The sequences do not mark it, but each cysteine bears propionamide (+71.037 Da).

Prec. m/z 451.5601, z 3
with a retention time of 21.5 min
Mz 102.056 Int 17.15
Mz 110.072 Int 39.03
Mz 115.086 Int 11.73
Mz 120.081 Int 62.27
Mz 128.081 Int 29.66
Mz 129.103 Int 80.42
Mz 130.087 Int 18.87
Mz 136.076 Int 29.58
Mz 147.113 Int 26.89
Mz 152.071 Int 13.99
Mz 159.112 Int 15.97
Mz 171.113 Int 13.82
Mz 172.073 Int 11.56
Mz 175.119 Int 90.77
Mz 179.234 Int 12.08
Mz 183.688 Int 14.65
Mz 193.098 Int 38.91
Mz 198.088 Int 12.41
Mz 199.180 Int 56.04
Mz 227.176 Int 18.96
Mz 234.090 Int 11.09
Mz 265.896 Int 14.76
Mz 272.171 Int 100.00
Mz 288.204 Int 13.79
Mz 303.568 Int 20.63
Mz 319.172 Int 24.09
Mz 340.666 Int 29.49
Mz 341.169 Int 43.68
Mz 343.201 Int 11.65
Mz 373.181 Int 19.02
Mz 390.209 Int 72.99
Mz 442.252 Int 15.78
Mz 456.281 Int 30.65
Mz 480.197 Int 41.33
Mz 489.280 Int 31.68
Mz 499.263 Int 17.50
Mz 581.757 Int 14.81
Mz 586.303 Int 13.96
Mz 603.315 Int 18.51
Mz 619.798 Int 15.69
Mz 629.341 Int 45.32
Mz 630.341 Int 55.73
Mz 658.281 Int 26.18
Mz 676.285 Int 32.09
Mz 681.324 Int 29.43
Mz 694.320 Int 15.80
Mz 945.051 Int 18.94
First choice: KVDLM[Oxidation]M[Oxidation]NVNTR 0.99
Mods: oxidation on M5 and oxidation on M6
Mass error: -0.2 ppm
Intensity explained: 21%
Backbone bonds with an ion: 6 of 10
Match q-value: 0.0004
Observed mass: 1351.658 Da
Order not shown by the fragments: K1-D3, M6-N7, N9-T10
Peak identities:
Mz 102.056 Int 17.15 (none)
Mz 110.072 Int 39.03 (none)
Mz 115.086 Int 11.73 (none)
Mz 120.081 Int 62.27 (none)
Mz 128.081 Int 29.66 (none)
Mz 129.103 Int 80.42 (none)
Mz 130.087 Int 18.87 (none)
Mz 136.076 Int 29.58 (none)
Mz 147.113 Int 26.89 (none)
Mz 152.071 Int 13.99 (none)
Mz 159.112 Int 15.97 (none)
Mz 171.113 Int 13.82 (none)
Mz 172.073 Int 11.56 (none)
Mz 175.119 Int 90.77 (y1)
Mz 179.234 Int 12.08 (none)
Mz 183.688 Int 14.65 (none)
Mz 193.098 Int 38.91 (none)
Mz 198.088 Int 12.41 (none)
Mz 199.180 Int 56.04 (none)
Mz 227.176 Int 18.96 (none)
Mz 234.090 Int 11.09 (none)
Mz 265.896 Int 14.76 (none)
Mz 272.171 Int 100.00 (none)
Mz 288.204 Int 13.79 (none)
Mz 303.568 Int 20.63 (none)
Mz 319.172 Int 24.09 (none)
Mz 340.666 Int 29.49 (none)
Mz 341.169 Int 43.68 (none)
Mz 343.201 Int 11.65 (b3)
Mz 373.181 Int 19.02 (y3-NH3)
Mz 390.209 Int 72.99 (y3)
Mz 442.252 Int 15.78 (none)
Mz 456.281 Int 30.65 (b4)
Mz 480.197 Int 41.33 (none)
Mz 489.280 Int 31.68 (y4)
Mz 499.263 Int 17.50 (none)
Mz 581.757 Int 14.81 (none)
Mz 586.303 Int 13.96 (y5-NH3)
Mz 603.315 Int 18.51 (b5)
Mz 619.798 Int 15.69 (none)
Mz 629.341 Int 45.32 (none)
Mz 630.341 Int 55.73 (none)
Mz 658.281 Int 26.18 (none)
Mz 676.285 Int 32.09 (none)
Mz 681.324 Int 29.43 (none)
Mz 694.320 Int 15.80 (none)
Mz 945.051 Int 18.94 (none)

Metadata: Material from Bos taurus was analysed. Sample details: strain: German Holstein; material: kidney cortex and medulla; medium: total mixed ration, 15% crude protein. Proteins were proteolysed with trypsin. Mass spectrometer used: Q Exactive HF.